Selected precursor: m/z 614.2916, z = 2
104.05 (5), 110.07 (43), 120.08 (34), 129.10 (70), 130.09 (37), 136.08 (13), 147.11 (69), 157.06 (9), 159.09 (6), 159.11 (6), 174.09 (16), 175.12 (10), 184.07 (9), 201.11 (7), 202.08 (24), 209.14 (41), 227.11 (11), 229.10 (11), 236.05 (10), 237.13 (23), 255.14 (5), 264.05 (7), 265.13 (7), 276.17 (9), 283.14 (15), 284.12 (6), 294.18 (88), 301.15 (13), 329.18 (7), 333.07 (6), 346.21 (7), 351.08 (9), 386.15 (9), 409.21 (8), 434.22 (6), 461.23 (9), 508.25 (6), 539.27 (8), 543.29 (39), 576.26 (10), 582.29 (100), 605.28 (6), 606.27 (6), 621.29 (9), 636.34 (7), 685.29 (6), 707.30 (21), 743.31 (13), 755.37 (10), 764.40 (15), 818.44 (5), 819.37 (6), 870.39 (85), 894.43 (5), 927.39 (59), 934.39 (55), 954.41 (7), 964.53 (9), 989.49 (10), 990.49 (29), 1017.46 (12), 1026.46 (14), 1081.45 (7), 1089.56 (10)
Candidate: SRALDM[Oxidation]EDFK (confidence 90%)
Calculated monoisotopic mass: 1226.5601 Da
Precursor error: +6.9 ppm
Bonds covered: 4 of 9
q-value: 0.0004
Fragment assignments:
582.29	precursor-64^2
294.18	y2
870.39	b8-64
129.10	y1-18
147.11	y1
934.39	b8
543.29	b5
130.09	y1-17
120.08	F immonium
1017.46	b9-64
227.11	b2-17
755.37	b7-64
276.17	y2-18
621.29	y5-64
409.21	y3
1081.45	b9
819.37	b7
685.29	y5
605.28	precursor-18^2
104.05	M immonium

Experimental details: Cleavage enzyme: trypsin. MS/MS acquired on Q Exactive HF-X.